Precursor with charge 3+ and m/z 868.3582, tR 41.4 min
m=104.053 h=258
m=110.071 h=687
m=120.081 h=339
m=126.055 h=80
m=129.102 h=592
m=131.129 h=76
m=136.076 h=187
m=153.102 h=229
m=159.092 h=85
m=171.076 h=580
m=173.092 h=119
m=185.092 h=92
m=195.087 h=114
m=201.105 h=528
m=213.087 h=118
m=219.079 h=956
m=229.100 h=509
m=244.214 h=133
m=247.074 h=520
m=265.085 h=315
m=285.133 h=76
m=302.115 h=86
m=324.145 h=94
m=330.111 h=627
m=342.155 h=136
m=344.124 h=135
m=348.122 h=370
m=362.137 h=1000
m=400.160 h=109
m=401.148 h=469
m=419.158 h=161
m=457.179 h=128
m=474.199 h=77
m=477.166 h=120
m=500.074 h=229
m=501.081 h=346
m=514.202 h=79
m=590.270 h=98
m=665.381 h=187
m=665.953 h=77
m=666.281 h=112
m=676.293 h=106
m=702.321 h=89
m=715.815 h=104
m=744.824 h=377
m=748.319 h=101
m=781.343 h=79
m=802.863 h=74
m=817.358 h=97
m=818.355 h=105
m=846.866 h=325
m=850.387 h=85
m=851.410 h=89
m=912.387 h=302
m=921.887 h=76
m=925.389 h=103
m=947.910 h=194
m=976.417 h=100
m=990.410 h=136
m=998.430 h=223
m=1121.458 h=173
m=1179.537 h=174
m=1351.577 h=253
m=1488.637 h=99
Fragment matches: 265.085 is y(2) +MD; 362.137 is y(3) +P; 477.166 is y(4) +D; 925.389 is y(16)(2+); 247.074 is b(2) +DM; 348.122 is b(3) +T; 419.158 is b(4) +A; 921.887 is b(17)(2+); 990.410 is b(18)(2+) +H; 1121.458 is b(20)(2+) +FD; 344.124 is y(3)-18; 330.111 is b(3)-18; 401.148 is b(4)-18; 219.079 is a(2); 173.092 is TA internal; 185.092 is DP-28 internal; 195.087 is HG internal; 201.105 is PM-28 internal; 213.087 is DP internal; 229.100 is PM internal; 285.133 is FH internal; 342.155 is GFH internal; 400.160 is HFD internal; 457.179 is FHGD internal; 104.053 is M immonium; 110.071 is H immonium; 120.081 is F immonium
Proposed sequence: DMTAMGFHGDTFNRGFGHFDPMD
Assignment confidence: highly likely
Close rivals: n/a
Theoretical neutral mass: 2602.0464 Da
Backbone bonds with an ion: 9 of 22
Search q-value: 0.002
Protein's organism: Diaphorina citri

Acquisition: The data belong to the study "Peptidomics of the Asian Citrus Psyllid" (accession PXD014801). The biological source of the sample is Diaphorina citri. Was there a digestion step? No, the peptides were measured without protease treatment. Instrument for these spectra: Orbitrap Fusion Lumos.